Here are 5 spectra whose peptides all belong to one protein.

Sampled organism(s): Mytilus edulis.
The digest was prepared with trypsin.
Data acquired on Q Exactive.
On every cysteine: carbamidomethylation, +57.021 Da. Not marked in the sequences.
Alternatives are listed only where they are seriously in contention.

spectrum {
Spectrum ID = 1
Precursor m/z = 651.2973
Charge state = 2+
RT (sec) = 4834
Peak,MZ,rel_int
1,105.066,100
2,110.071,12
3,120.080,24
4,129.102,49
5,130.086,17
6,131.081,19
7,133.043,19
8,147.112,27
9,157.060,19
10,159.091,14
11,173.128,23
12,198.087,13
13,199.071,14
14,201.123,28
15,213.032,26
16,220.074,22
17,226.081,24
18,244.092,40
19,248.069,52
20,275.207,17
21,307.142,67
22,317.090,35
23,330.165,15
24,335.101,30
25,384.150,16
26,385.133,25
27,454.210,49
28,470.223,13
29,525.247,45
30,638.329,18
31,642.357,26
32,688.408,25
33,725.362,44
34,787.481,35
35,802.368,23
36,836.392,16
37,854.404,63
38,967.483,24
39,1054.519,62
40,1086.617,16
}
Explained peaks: 120.08 is imm F; 129.10 is y1-18; 130.09 is y1-17; 133.04 is imm C(cam); 147.11 is y1; 173.13 is internal-SI-28; 201.12 is internal-SI; 220.07 is a2; 248.07 is b2; 307.14 is y2; 317.09 is b3-18; 330.17 is internal-SIE; 335.10 is b3; 454.21 is y3; 525.25 is y4; 638.33 is y5; 725.36 is y6; 836.39 is y7-18; 854.40 is y7; 967.48 is y8; 1054.52 is y9
Possible identities:
- SCSIESLAFCK, probability 0.99

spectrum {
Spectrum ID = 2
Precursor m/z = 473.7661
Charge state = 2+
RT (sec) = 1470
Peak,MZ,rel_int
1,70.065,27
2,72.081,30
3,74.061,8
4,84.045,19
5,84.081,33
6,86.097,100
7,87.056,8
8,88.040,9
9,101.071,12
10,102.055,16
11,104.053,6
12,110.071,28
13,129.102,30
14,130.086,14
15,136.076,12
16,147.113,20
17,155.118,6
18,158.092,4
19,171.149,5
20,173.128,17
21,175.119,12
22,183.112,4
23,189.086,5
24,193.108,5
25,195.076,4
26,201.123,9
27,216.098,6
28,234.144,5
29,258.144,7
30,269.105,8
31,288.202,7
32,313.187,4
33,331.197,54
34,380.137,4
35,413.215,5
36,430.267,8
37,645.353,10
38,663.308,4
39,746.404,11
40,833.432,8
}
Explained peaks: 70.07 is imm P; 72.08 is imm V; 74.06 is imm T; 84.05 is imm Q-17; 84.08 is imm K-17; 86.10 is imm L/I; 101.07 is imm Q; 129.10 is y1-18; 130.09 is y1-17; 147.11 is y1; 173.13 is a2; 183.11 is b2-18; 189.09 is internal-ST; 201.12 is b2; 216.10 is internal-SQ; 234.14 is y2; 313.19 is y3-18; 331.20 is y3; 430.27 is y4; 645.35 is y6; 746.40 is y7; 833.43 is y8
Possible identities:
- LSTSQVPSK, probability 0.99

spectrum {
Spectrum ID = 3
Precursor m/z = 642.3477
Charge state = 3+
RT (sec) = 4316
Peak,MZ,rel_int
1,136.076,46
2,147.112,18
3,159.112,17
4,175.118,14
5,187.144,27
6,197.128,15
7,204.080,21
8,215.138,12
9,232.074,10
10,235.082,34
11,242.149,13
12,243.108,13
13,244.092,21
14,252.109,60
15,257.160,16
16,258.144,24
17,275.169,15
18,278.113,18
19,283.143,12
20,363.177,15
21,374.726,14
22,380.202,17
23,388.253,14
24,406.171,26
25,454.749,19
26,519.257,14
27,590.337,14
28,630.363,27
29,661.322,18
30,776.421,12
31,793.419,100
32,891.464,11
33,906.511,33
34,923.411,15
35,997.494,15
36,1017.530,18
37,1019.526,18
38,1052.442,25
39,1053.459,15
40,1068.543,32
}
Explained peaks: 136.08 is imm Y; 147.11 is y1; 235.08 is b2-17; 242.15 is internal-QI; 243.11 is internal-NQ; 244.09 is internal-DQ; 252.11 is b2; 257.16 is y2-18; 258.14 is y2-17; 275.17 is y2; 278.11 is internal-YN; 363.18 is b3-17; 380.20 is b3; 388.25 is y3; 406.17 is internal-YNQ; 519.26 is internal-QIYN; 590.34 is b5; 630.36 is y5; 793.42 is y6; 891.46 is b8; 906.51 is y7; 1017.53 is y8-17; 1019.53 is b9
Possible identities:
- NHKPLSVDQIYNQLQK, probability 0.99

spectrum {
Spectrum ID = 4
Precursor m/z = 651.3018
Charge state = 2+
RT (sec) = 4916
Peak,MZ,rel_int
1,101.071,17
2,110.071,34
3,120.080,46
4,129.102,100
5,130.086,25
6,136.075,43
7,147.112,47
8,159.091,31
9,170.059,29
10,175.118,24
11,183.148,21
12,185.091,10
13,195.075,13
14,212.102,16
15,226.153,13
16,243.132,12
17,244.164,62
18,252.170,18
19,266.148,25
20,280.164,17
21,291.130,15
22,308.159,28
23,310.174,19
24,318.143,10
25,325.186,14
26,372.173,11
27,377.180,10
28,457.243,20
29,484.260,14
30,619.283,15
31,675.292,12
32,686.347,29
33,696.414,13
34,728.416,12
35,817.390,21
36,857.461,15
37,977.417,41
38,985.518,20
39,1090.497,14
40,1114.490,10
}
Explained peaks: 101.07 is imm Q; 120.08 is imm F; 129.10 is y1-18; 130.09 is y1-17; 136.08 is imm Y; 147.11 is y1; 195.08 is b2-17; 212.10 is b2; 308.16 is b3-17; 310.17 is y2; 325.19 is b3; 377.18 is internal-TQF; 457.24 is y3; 686.35 is y5; 817.39 is y6; 977.42 is y7; 1090.50 is y8
Possible identities:
- NPLCMTQFYK, probability 0.99

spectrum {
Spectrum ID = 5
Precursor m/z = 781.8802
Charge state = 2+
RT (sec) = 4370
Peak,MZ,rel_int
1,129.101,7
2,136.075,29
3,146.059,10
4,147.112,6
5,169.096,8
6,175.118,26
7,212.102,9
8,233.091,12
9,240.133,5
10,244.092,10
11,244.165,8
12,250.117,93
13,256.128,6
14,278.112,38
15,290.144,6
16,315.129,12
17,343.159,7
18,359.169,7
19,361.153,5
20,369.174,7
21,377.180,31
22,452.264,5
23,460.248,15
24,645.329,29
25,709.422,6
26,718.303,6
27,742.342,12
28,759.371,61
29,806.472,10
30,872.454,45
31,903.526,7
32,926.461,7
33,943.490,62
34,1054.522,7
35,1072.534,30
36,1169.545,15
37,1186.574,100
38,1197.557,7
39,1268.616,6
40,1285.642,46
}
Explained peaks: 136.08 is imm Y; 175.12 is y1; 244.09 is internal-NE; 250.12 is a2; 278.11 is b2; 290.14 is y2; 315.13 is internal-NEA; 343.16 is internal-VNE; 359.17 is b3-18; 377.18 is b3; 460.25 is y4; 645.33 is y6; 742.34 is y7-17; 759.37 is y7; 872.45 is y8; 926.46 is y9-17; 943.49 is y9; 1054.52 is y10-18; 1072.53 is y10; 1169.55 is y11-17; 1186.57 is y11; 1268.62 is y12-17; 1285.64 is y12
Possible identities:
- NYVNEAINGQGIDR, probability 0.99

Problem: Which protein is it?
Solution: Carnitine O-acetyltransferase (MEDL_67264, A0A8S3VE65).

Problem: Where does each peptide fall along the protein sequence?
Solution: NPLCMTQFYK (114-123), NHKPLSVDQIYNQLQK (169-184), SCSIESLAFCK (417-427), NYVNEAINGQGIDR (452-465), LSTSQVPSK (498-506).

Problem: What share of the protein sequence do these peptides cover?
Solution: That is 60 of 573 residues, so 10%.